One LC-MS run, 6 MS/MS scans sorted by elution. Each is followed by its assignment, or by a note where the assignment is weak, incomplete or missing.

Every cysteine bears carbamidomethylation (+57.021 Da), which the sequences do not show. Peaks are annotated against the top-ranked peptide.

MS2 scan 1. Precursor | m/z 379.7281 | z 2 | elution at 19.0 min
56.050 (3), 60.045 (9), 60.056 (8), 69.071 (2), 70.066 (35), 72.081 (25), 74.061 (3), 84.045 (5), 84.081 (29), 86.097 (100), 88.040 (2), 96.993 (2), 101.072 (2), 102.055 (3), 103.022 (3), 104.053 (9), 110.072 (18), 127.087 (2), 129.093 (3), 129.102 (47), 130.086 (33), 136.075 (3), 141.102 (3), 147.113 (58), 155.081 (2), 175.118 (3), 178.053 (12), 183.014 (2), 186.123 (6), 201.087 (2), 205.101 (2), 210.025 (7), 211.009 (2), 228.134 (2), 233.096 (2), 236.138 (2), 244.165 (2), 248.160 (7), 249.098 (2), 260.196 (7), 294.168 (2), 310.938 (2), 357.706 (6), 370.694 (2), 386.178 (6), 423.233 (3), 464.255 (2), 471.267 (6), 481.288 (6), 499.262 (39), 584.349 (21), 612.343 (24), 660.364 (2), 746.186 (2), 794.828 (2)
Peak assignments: -
ID: no peptide assigned

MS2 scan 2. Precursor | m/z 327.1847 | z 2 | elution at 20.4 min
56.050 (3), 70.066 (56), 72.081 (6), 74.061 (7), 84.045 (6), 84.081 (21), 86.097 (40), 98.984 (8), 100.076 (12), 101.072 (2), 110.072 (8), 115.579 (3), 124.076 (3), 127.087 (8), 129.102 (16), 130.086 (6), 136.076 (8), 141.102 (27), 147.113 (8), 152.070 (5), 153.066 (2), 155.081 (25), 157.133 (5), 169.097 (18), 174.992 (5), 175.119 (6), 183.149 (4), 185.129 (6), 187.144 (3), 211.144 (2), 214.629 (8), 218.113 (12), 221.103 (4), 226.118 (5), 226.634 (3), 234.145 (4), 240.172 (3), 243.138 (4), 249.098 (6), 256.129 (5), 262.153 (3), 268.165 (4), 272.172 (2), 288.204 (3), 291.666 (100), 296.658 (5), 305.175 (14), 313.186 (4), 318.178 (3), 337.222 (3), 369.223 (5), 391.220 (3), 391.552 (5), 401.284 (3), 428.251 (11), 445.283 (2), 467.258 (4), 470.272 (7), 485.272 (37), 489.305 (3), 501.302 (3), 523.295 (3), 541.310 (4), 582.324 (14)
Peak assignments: 70.066: imm. P, 86.097: imm. L/I, 101.072: a2, 155.081: y2-H2O, 313.186: b4, 318.178: parent-H2O 2+, 582.324: y7
ID: AGALAPPG
Confidence: unlikely, 25%

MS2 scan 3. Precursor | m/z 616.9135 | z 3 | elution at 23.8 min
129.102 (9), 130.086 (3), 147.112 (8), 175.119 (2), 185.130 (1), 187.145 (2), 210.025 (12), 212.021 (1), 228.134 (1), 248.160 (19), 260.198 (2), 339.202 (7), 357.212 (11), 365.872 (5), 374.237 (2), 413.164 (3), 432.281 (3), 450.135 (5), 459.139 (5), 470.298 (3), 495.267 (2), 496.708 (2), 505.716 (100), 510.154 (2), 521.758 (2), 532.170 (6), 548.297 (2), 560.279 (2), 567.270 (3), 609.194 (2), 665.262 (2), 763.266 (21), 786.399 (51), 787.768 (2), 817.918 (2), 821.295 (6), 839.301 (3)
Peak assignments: -
ID: unidentified

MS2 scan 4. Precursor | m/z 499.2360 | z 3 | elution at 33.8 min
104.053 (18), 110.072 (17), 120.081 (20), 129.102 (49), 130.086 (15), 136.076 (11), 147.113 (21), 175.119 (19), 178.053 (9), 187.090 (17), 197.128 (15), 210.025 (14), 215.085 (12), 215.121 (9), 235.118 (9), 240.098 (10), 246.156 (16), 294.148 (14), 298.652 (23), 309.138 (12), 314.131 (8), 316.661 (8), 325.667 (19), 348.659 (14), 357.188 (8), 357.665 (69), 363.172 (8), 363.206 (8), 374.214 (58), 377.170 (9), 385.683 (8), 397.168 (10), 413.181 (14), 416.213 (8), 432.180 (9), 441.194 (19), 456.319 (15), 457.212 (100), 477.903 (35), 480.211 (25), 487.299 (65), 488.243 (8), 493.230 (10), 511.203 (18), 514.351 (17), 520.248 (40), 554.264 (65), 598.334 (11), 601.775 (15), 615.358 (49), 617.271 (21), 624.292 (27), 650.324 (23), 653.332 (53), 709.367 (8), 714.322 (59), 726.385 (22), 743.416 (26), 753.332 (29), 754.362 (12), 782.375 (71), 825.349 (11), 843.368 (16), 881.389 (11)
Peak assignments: -
ID: no reliable match

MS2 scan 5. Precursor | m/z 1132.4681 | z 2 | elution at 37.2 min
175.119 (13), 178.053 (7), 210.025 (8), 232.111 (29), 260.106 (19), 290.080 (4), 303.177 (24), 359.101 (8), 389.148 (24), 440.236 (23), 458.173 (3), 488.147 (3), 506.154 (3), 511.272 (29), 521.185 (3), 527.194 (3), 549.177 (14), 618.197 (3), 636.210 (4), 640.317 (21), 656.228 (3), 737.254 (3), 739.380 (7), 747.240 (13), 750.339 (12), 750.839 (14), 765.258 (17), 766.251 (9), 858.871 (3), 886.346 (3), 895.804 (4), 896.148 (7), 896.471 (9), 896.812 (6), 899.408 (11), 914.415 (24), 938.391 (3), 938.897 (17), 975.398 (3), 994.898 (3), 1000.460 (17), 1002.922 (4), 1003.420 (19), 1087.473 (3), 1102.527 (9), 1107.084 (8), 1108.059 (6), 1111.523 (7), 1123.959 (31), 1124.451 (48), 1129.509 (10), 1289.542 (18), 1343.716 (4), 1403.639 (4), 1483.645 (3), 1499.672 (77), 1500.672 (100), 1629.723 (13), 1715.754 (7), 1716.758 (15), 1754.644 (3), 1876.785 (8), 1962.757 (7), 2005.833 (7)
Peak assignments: -
ID: no reliable match

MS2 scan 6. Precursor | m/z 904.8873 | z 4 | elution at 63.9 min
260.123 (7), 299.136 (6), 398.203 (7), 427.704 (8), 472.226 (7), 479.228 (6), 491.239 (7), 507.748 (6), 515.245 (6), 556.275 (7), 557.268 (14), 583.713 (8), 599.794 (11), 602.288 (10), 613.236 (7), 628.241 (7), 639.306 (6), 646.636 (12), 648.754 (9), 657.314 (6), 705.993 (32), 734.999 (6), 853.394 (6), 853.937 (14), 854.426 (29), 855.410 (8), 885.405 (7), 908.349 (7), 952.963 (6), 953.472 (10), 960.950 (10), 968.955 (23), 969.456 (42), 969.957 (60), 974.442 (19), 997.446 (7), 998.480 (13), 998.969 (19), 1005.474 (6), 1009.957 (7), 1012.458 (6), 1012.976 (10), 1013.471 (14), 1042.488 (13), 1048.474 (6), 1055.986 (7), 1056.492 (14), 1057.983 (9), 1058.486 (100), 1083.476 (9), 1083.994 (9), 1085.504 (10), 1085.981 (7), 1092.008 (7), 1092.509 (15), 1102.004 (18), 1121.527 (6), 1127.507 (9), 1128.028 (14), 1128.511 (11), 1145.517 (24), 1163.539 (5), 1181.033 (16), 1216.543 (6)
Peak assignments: -
ID: no reliable match

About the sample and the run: Sampled organism(s): Homo sapiens. Proteins were subjected to digestion with trypsin. MS2 spectra: HCD, acquired on Q Exactive.